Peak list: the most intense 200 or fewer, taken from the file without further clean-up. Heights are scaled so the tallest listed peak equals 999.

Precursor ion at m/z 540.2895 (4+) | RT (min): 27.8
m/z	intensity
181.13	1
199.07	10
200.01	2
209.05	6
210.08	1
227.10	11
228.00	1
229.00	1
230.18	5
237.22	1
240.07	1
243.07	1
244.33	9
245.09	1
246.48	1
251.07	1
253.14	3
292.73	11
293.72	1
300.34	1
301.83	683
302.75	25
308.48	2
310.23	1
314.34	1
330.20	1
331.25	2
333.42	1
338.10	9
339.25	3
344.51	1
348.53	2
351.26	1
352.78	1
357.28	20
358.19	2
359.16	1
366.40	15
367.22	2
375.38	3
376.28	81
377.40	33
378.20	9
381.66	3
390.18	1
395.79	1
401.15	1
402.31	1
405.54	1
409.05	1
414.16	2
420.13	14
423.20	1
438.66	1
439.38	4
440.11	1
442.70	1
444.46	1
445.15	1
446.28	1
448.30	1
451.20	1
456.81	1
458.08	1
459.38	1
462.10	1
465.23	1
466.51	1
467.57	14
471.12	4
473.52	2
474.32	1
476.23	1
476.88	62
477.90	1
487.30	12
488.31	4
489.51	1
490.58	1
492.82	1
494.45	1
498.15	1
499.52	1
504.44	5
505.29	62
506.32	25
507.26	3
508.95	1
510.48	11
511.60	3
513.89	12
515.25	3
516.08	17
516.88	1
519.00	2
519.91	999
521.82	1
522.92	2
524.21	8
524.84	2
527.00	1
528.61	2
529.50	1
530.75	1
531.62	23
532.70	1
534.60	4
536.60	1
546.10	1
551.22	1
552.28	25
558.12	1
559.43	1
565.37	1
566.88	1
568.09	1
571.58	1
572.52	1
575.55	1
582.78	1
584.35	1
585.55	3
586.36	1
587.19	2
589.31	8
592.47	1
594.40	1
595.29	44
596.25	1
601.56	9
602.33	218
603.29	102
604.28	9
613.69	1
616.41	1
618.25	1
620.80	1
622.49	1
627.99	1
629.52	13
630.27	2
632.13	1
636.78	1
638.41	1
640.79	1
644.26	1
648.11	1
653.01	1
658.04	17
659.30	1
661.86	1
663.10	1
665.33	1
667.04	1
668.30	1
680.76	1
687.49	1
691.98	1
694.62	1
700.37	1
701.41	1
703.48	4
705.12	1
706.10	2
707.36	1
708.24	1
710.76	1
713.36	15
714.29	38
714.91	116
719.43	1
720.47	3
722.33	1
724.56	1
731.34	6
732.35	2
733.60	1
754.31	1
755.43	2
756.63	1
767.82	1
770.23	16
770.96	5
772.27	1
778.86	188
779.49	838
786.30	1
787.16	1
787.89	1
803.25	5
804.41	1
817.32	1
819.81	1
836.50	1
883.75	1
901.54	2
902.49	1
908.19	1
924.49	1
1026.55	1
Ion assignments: 376.28 = y1, 505.29 = y2, 602.33 = y3, 301.83 = y3^2+, 476.88 = b10^3+, 778.86 = b11^2+, 519.91 = b11^3+, 552.28 = b12^3+, 595.29 = b13^3+, 506.32 = y2 M+1, 603.29 = y3 M+1
Top hit: (tmt)-RRPDQMEDGLEPEK(tmt), 99%
Calculated mass: 2157.1254 Da; Intensity explained: 62%; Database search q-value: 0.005; Species: Homo sapiens; Neutral mass: 2157.129 Da

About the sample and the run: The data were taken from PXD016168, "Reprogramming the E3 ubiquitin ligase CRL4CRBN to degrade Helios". The sample comes from Homo sapiens. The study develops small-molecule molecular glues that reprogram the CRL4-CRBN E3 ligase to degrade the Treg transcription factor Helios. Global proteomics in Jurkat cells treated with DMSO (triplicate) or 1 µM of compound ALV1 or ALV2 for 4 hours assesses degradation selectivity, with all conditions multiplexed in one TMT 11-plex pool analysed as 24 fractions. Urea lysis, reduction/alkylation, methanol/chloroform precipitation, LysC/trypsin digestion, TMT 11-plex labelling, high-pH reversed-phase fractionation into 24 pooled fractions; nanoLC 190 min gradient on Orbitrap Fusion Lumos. The proteins were cleaved with trypsin. Fragmentation: CID; instrument: Orbitrap Fusion Lumos. The fragment scans are low resolution (about ±0.5 m/z).